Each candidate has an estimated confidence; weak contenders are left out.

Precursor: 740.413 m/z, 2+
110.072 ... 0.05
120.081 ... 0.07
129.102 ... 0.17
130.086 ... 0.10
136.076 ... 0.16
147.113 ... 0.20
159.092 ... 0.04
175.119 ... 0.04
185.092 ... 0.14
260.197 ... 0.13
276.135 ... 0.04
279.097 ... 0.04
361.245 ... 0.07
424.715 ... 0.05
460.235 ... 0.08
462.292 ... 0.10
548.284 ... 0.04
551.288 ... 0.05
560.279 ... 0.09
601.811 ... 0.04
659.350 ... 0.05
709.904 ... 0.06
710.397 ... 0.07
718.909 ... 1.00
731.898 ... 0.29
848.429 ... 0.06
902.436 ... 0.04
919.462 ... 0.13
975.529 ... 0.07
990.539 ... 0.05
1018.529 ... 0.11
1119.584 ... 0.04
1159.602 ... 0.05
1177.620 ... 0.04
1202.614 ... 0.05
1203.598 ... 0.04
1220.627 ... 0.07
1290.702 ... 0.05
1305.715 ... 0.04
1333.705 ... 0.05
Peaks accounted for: 129.102 [y1-18], 130.086 [y1-17], 136.076 [immonium Y], 147.113 [y1], 260.197 [y2], 279.097 [internal-DY], 361.245 [y3], 424.715 [b6(2+)], 460.235 [b7(2+)], 462.292 [y4], 548.284 [b4], 551.288 [b9-18(2+)], 601.811 [b10-18(2+)], 731.898 [precursor-17(2+)], 848.429 [b6], 902.436 [b7-17], 919.462 [b7], 990.539 [a8], 1018.529 [b8], 1119.584 [b9], 1202.614 [b10-18], 1203.598 [b10-17], 1220.627 [b10], 1305.715 [y11-18], 1333.705 [b11]
Leading candidate: RDYLK[+43.0058]EAVTTLK
Estimated confidence: 90%
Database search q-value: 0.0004
From protein: Leucine-rich PPR motif-containing protein, mitochondrial (LRPPRC, P42704)
Residues: 1117-1128
Taxon: Homo sapiens

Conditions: Sample: Homo sapiens. The sample: strain: SH-SY5Y; material: cells; genotype: stably expressing Tau minigene; treatment: Tau minigene pre-mRNA probe pull-down; extract: RNA antisense purification after UV crosslinking. The proteins had been digested by trypsin. Mass spectrometer: Q Exactive HF. Fragmentation method: HCD.